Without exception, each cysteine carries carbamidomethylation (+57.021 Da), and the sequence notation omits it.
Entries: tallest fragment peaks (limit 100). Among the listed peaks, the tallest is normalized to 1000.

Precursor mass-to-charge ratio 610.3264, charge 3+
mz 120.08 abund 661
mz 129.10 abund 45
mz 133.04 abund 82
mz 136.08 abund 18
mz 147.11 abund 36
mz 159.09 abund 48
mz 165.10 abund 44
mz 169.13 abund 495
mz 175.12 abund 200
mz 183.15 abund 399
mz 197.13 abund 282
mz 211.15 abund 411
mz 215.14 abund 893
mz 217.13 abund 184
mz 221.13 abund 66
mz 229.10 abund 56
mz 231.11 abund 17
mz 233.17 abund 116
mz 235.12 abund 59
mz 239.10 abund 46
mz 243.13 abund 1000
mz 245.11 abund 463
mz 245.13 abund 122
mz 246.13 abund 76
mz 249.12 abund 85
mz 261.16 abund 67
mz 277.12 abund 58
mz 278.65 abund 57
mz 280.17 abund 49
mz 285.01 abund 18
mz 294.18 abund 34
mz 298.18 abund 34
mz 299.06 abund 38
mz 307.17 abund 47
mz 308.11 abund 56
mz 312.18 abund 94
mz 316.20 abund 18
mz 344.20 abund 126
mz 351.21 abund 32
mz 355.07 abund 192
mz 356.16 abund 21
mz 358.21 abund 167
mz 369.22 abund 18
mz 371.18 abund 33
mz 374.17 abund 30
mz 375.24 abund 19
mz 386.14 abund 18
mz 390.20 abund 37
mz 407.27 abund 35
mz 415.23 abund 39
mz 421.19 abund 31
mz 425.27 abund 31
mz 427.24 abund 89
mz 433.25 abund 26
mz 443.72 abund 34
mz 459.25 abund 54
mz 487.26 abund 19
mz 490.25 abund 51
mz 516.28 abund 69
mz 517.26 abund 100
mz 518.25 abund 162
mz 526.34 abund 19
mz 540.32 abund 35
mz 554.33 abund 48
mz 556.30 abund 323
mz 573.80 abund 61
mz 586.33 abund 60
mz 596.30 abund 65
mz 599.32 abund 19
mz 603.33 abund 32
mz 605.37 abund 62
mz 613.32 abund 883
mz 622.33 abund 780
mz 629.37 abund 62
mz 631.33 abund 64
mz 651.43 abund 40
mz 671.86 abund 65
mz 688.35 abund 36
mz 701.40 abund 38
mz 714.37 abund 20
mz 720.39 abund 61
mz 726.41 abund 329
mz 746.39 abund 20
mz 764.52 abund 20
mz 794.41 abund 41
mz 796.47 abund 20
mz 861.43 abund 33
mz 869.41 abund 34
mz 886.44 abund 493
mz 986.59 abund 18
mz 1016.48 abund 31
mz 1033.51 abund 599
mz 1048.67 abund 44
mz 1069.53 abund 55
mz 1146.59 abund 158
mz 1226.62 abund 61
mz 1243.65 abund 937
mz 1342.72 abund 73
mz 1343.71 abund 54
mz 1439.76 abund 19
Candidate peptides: {"IEFPVPLFCIGPFHR": "very high"}
Bond coverage: 13 of 14
Peak annotations:
mz,ion
120.08,imm. F
133.04,imm. C(cam)
169.13,int(PV-CO)
175.12,y_1
183.15,int(PL-CO)
197.13,int(PV)
211.15,int(PL)
215.14,a_2
233.17,int(LF-CO)
243.13,b_2
249.12,int(EF-CO)
261.16,int(LF)
277.12,int(EF)
278.65,y_4++
294.18,int(PVP)
307.17,y_5++
308.11,int(FC)
312.18,y_2
344.20,int(FPV)
356.16,int(EFP-H2O)
358.21,int(PLF)
374.17,int(EFP)
390.20,b_3
407.27,int(PVPL)
421.19,int(LFC)
443.72,y_7++
459.25,y_3
487.26,b_4
517.26,y_8++
518.25,int(PLFC)
556.30,y_4
573.80,y_9++
586.33,b_5
596.30,y_5-NH3
613.32,y_5
622.33,y_10++
671.86,y_11++
688.35,int(PLFCIG)
714.37,int(PVPLFC)
720.39,y_12++
726.41,y_6
796.47,b_7
869.41,y_7-NH3
886.44,y_7
1016.48,y_8-NH3
1033.51,y_8
1146.59,y_9
1226.62,y_10-NH3
1243.65,y_10
1342.72,y_11
1439.76,y_12

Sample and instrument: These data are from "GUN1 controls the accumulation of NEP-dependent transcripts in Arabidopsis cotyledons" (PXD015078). Source organism: Arabidopsis thaliana. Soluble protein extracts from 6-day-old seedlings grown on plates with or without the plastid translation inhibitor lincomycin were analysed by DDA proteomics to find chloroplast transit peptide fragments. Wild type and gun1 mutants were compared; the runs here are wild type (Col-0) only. Sample conditions: strain: Col-0; genotype: wild type; material: seedlings (cotyledons); treatment: lincomycin; time: 6 days after sowing; extract: soluble protein fraction. Digestion: trypsin. Run on Q Exactive.